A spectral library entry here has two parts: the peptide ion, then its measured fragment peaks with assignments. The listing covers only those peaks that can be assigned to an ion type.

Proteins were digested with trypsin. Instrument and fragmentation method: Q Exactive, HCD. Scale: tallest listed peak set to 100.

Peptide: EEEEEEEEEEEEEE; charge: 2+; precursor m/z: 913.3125
130.050	48	y1-H2O+
148.061	55	y1+
231.097	3	a2+
241.082	65	b2-H2O+
259.093	100	b2+
277.103	61	y2+
360.141	4	a3+
370.125	18	b3-H2O+
388.135	49	b3+
406.146	27	y3+
489.182	3	a4+
499.168	13	b4-H2O+
517.178	38	b4+
535.186	13	y4+
628.210	9	b5-H2O+
646.221	19	b5+
664.230	11	y5+
757.254	8	b6-H2O+
775.262	13	b6+
793.281	7	y6+
886.294	4	b7-H2O+
904.305	12	b7+
1015.336	4	b8-H2O+
1033.351	9	b8+
1162.397	3	b9+
1163.392	3	b9+ M+1
Posterior probability: 0.99

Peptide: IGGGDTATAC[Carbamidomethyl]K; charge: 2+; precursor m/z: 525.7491
74.061	2	immonium T
84.082	16	immonium K-NH3
86.097	100	immonium L/I
88.040	2	immonium D
101.108	2	immonium K
129.103	21	y1-H2O+
130.087	7	y1-NH3+
133.043	3	immonium C(cam)
143.118	6	a2+
147.113	9	y1+
171.113	12	b2+
172.072	2	int GGG
226.119	2	int ATA-H2O
230.078	2	int GGD
244.129	2	int ATA
256.093	2	int GDT-H2O
274.104	2	int GDT
287.099	2	int GGGD
289.133	2	y2-H2O+
307.144	12	y2+
378.181	13	y3+
479.230	9	y4+
550.266	4	y5+
633.299	2	y6-H2O+
651.314	6	y6+
823.360	2	y8+
880.380	3	y9+
937.407	15	y10+
Posterior probability: 0.99